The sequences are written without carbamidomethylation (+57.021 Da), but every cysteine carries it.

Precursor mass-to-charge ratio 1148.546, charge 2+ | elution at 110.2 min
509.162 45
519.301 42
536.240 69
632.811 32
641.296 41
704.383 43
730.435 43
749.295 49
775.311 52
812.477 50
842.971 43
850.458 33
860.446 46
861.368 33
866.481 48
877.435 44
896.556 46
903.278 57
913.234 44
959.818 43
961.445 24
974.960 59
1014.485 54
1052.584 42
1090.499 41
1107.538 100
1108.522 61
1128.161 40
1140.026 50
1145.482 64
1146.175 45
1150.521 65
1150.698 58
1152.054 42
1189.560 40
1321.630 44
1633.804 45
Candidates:
1) EVEFEDLIDVTEEIVQELM(+15.99), 90%
Molecular formula: C100H158N20O39S | Calculated monoisotopic mass: 2295.0716 Da | Precursor neutral mass: 2295.077 Da
Fragment assignments:
509.162 45 unassigned
519.301 42 unassigned
536.240 69 y(4)
632.811 32 unassigned
641.296 41 unassigned
704.383 43 unassigned
730.435 43 unassigned
749.295 49 b(6)
775.311 52 unassigned
812.477 50 unassigned
842.971 43 unassigned
850.458 33 unassigned
860.446 46 unassigned
861.368 33 unassigned
866.481 48 unassigned
877.435 44 y(7)
896.556 46 unassigned
903.278 57 unassigned
913.234 44 unassigned
959.818 43 unassigned
961.445 24 unassigned
974.960 59 unassigned
1014.485 54 unassigned
1052.584 42 unassigned
1090.499 41 b(9)
1107.538 100 y(9)
1108.522 61 unassigned
1128.161 40 unassigned
1140.026 50 prec-NH3^2
1145.482 64 unassigned
1146.175 45 unassigned
1150.521 65 unassigned
1150.698 58 unassigned
1152.054 42 unassigned
1189.560 40 b(10)
1321.630 44 y(11)
1633.804 45 unassigned

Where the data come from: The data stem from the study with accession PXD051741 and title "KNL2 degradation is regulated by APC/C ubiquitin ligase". Species of origin: Arabidopsis thaliana. Sample details: extract: IgG bead affinity purification, in-gel tryptic digest. The digestion used trypsin. Spectrometer: maXis.